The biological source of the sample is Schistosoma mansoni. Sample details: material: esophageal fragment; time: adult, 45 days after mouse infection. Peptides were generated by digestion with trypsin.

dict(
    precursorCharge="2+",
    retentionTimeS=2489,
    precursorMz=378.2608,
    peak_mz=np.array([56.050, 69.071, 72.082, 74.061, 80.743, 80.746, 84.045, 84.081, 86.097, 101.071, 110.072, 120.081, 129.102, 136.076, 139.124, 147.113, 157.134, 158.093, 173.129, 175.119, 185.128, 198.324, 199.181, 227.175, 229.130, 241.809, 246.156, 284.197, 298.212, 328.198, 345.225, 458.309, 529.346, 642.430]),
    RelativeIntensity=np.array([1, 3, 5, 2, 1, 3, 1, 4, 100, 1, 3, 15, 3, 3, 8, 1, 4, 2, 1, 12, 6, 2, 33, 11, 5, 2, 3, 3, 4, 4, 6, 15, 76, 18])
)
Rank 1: ILALVAR (90%); or LLALVAR (5%)
The sequence fits with Ile and with Leu.
Mass error: +0.7 ppm
Explained intensity: 85%
Cleavages seen: 6 of 6
Neutral mass: 754.507 Da
Residues the ladder does not order: none
Assigned peaks (top candidate): [(72.082, "imm V"), (86.097, "imm L/I"), (157.134, "int LA-CO"), (158.093, "y1-NH3"), (175.119, "y1"), (185.128, "int LA"), (199.181, "a2"), (227.175, "b2"), (229.130, "y2-NH3"), (246.156, "y2"), (284.197, "int ALV"), (298.212, "b3"), (328.198, "y3-NH3"), (345.225, "y3"), (458.309, "y4"), (529.346, "y5"), (642.430, "y6")]